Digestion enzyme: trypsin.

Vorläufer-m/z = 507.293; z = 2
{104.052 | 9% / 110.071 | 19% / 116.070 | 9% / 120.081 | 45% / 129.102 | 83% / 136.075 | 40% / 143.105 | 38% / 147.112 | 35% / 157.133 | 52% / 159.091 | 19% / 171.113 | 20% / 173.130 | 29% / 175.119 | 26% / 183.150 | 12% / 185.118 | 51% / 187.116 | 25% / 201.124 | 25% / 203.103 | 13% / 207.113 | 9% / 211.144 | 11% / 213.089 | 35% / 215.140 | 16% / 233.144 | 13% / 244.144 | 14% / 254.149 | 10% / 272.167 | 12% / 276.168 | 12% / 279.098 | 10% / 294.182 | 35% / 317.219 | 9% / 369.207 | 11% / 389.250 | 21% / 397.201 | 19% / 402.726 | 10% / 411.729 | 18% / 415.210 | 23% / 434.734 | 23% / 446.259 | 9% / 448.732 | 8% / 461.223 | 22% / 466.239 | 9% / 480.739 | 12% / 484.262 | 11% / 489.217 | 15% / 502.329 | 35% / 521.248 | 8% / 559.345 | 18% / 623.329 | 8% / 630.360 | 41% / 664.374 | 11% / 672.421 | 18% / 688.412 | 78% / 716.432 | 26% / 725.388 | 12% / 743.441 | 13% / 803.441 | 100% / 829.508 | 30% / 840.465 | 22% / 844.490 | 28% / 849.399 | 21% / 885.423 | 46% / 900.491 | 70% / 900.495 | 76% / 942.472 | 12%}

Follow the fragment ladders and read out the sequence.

The uncharged mass of the precursor at m/z 507.293 (2+) is 1012.571 Da.

We read the y series from the C-terminus, starting from water plus a proton (19.018):
y1 175.119: +156.101 = R
y2 276.168: +101.049 = T
y3 389.250: +113.082 = L/I
y4 502.329: +113.079 = L/I
y5 688.412: +186.083 = W
y6 803.441: +115.029 = D
y7 900.495: +97.054 = P
Final y -> MH+: 113.08 = L/I

The matched sequence, IPDWLLTR, has a theoretical mass of 1012.571 Da. These steps cannot tell L from I.

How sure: almost certain, 99%
Assignments:
- y6, 803.441
- y5, 688.412
- y7, 900.495
- y4, 502.329
- y1, 175.119
- y3, 389.250
- Imm-W, 159.091
- a2, 183.150
- y2, 276.168
- b2, 211.144